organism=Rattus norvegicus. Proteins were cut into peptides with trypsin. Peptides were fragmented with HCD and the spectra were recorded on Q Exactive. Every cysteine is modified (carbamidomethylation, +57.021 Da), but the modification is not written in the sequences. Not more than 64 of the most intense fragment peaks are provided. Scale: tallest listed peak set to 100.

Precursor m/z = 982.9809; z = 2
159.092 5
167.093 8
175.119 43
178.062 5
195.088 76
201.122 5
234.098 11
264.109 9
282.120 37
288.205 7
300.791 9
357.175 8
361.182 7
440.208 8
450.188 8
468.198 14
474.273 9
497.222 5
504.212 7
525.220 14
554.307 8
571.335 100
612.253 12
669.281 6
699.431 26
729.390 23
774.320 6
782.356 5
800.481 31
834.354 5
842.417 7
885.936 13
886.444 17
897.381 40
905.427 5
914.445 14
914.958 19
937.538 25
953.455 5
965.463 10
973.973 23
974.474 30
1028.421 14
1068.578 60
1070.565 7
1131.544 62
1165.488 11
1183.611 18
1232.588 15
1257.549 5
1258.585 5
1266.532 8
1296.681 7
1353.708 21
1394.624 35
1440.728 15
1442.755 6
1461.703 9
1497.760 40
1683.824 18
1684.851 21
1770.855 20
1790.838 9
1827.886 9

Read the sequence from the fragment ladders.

Precursor neutral mass is 1963.947 Da (m/z 982.9809, charge state 2+).

y ladder, read from the C-terminal end, beginning with water plus a proton (19.018):
y1 175.119: +156.101 = R
y2 288.205: +113.086 = L/I
y4 571.335: +283.130 = a gap consistent with P + W
y5 699.431: +128.096 = K
y6 800.481: +101.050 = T
y7 937.538: +137.057 = H
y8 1068.578: +131.040 = M
y9 1183.611: +115.033 = D
y10 1296.681: +113.070 = L/I
y11 1353.708: +57.027 = G
y12 1440.728: +87.020 = S
y13 1497.760: +57.032 = G
y14 1683.824: +186.064 = W
y15 1770.855: +87.031 = S
y16 1827.886: +57.031 = G
Remainder from the last y ion to MH+: 137.07 = H

b fragments, read from the N-terminus, starting with one proton (1.007):
b2 195.088: +194.081 = a gap consistent with G + H
b3 282.120: +87.032 = S
b4 468.198: +186.078 = W
b5 525.220: +57.022 = G
b6 612.253: +87.033 = S
b7 669.281: +57.028 = G
b8 782.356: +113.075 = L/I
b9 897.381: +115.025 = D
b10 1028.421: +131.040 = M
b11 1165.488: +137.067 = H
b12 1266.532: +101.044 = T
b13 1394.624: +128.092 = K
b? 1790.838: +396.214 = a gap of unknown composition
Last b ion to whole peptide (MH+, less water): 156.11 = R

Putting the steps together: HGSWGSGLDMHTK[gap 283.130]LR. This is not a full sequence. I and L are not distinguished.

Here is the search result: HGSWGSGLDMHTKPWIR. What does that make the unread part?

PW weighs 283.132, for the gap of 283.130.
The whole peptide comes to 1963.948 Da, against 1963.947 measured.

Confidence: 99%
What each peak is: y1 +R at 175.119, y2 +I at 288.205, y4 +PW at 571.335, y5 +K at 699.431, y6 +T at 800.481, y7 +H at 937.538, y8 +M at 1068.578, y9 +D at 1183.611, y10 +L at 1296.681, y11 +G at 1353.708, y12 +S at 1440.728, y13 +G at 1497.760, y14 +W at 1683.824, y14++ at 842.417, y15 +S at 1770.855, y15++ at 885.936, y16 +G at 1827.886, y16++ at 914.445, b2 +HG at 195.088, b3 +S at 282.120, b4 +W at 468.198, b5 +G at 525.220, b6 +S at 612.253, b7 +G at 669.281, b8 +L at 782.356, b9 +D at 897.381, b10 +M at 1028.421, b11 +H at 1165.488, b12 +T at 1266.532, b13 +K at 1394.624, b16 +PWI at 1790.838, y4-NH3 at 554.307, b3-H2O at 264.109, b4-H2O at 450.188, a2 at 167.093, a5 at 497.222, precursor-H2O++ at 973.973, precursor-NH3++ at 974.474, W immonium at 159.092, y15++ isotope at 886.444